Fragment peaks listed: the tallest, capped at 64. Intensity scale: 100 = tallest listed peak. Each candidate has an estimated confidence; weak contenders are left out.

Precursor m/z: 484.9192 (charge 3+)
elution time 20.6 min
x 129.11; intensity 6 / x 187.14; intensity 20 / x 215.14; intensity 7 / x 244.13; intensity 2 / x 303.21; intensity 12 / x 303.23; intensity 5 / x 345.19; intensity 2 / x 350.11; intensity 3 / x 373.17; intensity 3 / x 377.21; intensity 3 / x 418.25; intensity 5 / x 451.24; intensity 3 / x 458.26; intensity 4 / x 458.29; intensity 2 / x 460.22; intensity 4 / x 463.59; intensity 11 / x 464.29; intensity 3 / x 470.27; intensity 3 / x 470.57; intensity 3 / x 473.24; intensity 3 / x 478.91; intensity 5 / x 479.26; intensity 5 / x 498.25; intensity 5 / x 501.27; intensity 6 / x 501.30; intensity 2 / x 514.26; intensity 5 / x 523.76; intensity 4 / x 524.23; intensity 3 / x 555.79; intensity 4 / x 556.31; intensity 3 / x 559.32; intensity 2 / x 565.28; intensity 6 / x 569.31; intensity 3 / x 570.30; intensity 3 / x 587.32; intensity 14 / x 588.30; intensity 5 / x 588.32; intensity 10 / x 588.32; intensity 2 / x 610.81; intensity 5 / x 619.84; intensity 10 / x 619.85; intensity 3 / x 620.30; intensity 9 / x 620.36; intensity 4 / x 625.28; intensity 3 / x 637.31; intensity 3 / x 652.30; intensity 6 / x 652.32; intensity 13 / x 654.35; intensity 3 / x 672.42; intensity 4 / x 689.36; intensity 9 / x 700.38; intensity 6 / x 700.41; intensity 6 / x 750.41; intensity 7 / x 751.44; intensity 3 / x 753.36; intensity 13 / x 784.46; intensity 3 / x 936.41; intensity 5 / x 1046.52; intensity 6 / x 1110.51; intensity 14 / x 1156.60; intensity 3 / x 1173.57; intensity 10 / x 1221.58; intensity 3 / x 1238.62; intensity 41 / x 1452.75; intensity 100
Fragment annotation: 303.21 [y2 +RK] | 418.25 [y3 +D] | 565.28 [y4 +M(ox)] | 652.32 [y5 +S] | 753.36 [y6 +T] | 498.25 [y8^2 +EL] | 1110.51 [y9 +D] | 1238.62 [y10 +K] | 451.24 [y11^3 +L] | 215.14 [b2 +TL] | 458.26 [b4 +KD] | 587.32 [b5 +E] | 700.38 [b6 +L] | 129.11 [y1-H2O] | 501.27 [y4-CH4SO] | 588.32 [y5-CH4SO] | 689.36 [y6-CH4SO] | 1046.52 [y9-CH4SO] | 1221.58 [y10-NH3] | 610.81 [y10-H2O^2] | 569.31 [b5-H2O] | 187.14 [a2] | 463.59 [precursor-CH4SO^3] | 478.91 [precursor-H2O^3] | 479.26 [precursor-NH3^3] | 1452.75 [precursor] | 350.11 [int SM(ox)D] | 373.17 [int KDE] | 588.32 [b5 M+1]
Possible identities: {"TLKDELTSM(ox)DRK": "high, 99%"}
PTMs: oxidation on M9; Formula: C59H105N17O23S; Precursor mass error: +4.7 ppm; Matched intensity: 71%; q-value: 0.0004; Precursor neutral mass: 1451.736 Da

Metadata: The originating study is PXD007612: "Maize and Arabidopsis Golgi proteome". Species in the dataset: Arabidopsis thaliana and Zea mays. Protease used: trypsin. Spectrometer: TripleTOF 5600.